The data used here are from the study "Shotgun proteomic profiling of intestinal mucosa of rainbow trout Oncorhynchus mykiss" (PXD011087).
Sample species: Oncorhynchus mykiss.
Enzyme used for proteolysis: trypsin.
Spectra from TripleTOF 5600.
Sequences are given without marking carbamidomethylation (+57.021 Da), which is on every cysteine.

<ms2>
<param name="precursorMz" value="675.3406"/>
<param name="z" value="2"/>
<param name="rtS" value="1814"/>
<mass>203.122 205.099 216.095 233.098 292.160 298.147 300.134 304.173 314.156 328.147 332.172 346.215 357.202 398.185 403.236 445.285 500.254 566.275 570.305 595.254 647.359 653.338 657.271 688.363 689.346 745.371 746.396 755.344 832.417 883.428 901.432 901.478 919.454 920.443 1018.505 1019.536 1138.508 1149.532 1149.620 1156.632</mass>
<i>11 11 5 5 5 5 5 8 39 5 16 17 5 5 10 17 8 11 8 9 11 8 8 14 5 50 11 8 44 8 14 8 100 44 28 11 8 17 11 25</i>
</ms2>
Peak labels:
  346.22 y4
  445.29 y5
  688.36 y8
  745.37 y9
  832.42 y10
  919.45 y11
  1018.51 y12
  901.43 y11-H2O
  566.28 y13-H2O²⁺
  314.16 b3-H2O
  500.25 b5-H2O
  304.17 a3
  233.10 internal TM
Sequence: VTMVSSGGGEVGAAK
Confidence: very high
Chemical formula: C55H96N16O21S; Share of listed intensity explained: 55%; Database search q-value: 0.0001